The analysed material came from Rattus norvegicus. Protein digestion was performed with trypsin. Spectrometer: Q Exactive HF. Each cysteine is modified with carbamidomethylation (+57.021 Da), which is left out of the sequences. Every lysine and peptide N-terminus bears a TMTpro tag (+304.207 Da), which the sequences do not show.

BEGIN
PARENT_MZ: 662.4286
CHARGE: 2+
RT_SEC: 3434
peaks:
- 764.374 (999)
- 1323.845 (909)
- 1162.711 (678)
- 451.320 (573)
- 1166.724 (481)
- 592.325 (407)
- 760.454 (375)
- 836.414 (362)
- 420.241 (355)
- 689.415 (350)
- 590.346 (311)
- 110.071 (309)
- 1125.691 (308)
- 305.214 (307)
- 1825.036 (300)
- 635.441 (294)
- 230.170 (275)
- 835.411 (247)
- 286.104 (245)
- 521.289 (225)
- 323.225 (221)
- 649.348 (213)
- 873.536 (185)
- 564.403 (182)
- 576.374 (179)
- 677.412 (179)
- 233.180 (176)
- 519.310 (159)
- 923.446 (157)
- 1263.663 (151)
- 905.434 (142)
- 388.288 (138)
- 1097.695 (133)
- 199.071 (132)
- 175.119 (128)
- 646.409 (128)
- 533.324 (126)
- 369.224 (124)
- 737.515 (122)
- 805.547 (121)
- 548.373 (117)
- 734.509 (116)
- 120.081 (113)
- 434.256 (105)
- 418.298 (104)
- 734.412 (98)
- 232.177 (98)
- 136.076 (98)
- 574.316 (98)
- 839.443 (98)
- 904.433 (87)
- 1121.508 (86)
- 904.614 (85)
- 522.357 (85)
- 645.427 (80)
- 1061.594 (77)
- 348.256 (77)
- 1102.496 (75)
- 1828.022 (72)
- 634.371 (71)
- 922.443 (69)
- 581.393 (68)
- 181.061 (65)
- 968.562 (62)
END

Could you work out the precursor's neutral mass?
Subtract 1.00728 from the m/z and multiply the result by 2: 1322.843 Da.

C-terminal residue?
That is lysine (K).

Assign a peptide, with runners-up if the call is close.
DVAVAIK (very strong)

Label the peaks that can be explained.
451.320,y1+
564.403,y2+
635.441,y3+
734.509,y4+
805.547,y5+
904.614,y6+
420.241,b1+
519.310,b2+
590.346,b3+
689.415,b4+
760.454,b5+
873.536,b6+
1323.845,p+
305.214,intact tag

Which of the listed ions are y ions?
y1, y2, y3, y4, y5 and y6.

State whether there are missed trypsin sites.
Zero missed sites.